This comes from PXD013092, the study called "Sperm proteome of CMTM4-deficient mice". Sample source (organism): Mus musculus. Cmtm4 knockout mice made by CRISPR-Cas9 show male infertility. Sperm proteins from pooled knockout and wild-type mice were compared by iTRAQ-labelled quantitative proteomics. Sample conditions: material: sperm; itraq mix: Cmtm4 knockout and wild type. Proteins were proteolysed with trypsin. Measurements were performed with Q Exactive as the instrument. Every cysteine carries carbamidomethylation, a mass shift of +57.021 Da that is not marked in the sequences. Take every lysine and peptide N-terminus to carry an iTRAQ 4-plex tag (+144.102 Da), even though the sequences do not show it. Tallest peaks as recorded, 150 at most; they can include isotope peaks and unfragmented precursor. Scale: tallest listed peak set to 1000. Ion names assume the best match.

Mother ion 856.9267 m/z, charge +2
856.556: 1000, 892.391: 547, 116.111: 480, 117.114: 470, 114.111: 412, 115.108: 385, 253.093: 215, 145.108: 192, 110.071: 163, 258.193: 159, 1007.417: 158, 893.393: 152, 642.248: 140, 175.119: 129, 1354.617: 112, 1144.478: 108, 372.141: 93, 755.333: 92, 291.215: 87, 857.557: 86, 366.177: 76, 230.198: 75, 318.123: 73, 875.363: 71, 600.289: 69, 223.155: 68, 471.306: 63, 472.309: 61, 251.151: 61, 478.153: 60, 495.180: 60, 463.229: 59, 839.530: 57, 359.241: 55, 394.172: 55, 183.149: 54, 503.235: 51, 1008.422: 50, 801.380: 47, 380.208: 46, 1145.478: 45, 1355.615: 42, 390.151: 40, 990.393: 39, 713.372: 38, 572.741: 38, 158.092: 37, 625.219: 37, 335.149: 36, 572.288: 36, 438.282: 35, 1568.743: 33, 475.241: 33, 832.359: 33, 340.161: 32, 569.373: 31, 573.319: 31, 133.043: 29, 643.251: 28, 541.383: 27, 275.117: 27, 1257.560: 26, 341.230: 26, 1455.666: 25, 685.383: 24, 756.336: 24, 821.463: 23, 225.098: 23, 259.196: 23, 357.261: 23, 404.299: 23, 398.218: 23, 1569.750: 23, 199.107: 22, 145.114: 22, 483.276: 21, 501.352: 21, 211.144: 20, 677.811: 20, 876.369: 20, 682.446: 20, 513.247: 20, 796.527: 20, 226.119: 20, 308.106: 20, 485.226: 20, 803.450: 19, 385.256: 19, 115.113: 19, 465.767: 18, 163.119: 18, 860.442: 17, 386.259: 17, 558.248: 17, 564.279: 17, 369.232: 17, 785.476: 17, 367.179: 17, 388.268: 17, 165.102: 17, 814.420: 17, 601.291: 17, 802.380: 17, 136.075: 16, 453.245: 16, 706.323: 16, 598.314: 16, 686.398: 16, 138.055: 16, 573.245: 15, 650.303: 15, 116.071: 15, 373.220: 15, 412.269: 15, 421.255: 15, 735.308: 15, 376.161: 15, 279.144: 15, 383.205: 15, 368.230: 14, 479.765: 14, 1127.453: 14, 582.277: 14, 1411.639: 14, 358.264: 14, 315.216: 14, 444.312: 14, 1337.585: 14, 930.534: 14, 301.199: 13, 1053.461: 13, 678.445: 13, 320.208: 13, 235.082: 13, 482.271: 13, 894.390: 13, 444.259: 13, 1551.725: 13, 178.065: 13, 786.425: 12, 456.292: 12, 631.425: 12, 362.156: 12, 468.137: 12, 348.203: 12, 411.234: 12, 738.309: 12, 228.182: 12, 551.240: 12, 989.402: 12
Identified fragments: 175.119 (y1+), 335.149 (y2+), 495.180 (y3+), 642.248 (y4+), 755.333 (y5+), 892.391 (y6+), 1007.417 (y7+), 1144.478 (y8+), 572.741 (y8++), 1257.560 (y9+), 1354.617 (y10+), 677.811 (y10++), 1455.666 (y11+), 258.193 (b1+), 359.241 (b2+), 456.292 (b3+), 569.373 (b4+), 821.463 (b6+), 411.234 (b6++), 479.765 (b7++), 158.092 (y1-NH3+), 318.123 (y2-NH3+), 478.153 (y3-NH3+), 625.219 (y4-NH3+), 738.309 (y5-NH3+), 875.363 (y6-NH3+), 989.402 (y7-H2O+), 990.393 (y7-NH3+), 1127.453 (y8-NH3+), 1337.585 (y10-NH3+), 341.230 (b2-H2O+), 438.282 (b3-H2O+), 803.450 (b6-H2O+), 230.198 (a1+), 541.383 (a4+), 183.149 (int(PI-CO)), 199.107 (int(TP)), 211.144 (int(PI)), 223.155 (int(IH-CO)), 225.098 (int(HD-CO)), 251.151 (int(IH)), 253.093 (int(HD)), 308.106 (int(FC)), 348.203 (int(PIH)), 366.177 (int(IHD)), 390.151 (int(HDH)), 398.218 (int(HIF)), 463.229 (int(PIHD)), 468.137 (int(FCC)), 503.235 (int(IHDH)), 513.247 (int(DHIF)), 558.248 (int(HIFC)), 600.289 (int(PIHDH)), 713.372 (int(PIHDHI)), 110.071 (Imm-H), 133.043 (Imm-C(cam)), 145.108 (tag ion), 114.111 (reporter ion), 115.108 (reporter ion), 115.113 (reporter ion), 116.111 (reporter ion), 117.114 (reporter ion), 259.196 (b1+ 13C), 367.179 (int(IHD) 13C), 573.245 (y8++ 13C), 601.291 (int(PIHDH) 13C), 643.251 (y4+ 13C), 756.336 (y5+ 13C), 876.369 (y6-NH3+ 13C), 893.393 (y6+ 13C), 894.390 (y6+ 13C2), 1008.422 (y7+ 13C), 1145.478 (y8+ 13C), 1355.615 (y10+ 13C)
Putative peptide: LTPIHDHIFCCR
Confidence in the match: confident, 99%
Modified residues: only the fixed ones
Theoretical neutral mass: 1711.8409 Da
Error: -1.2 ppm
Organism: Mus musculus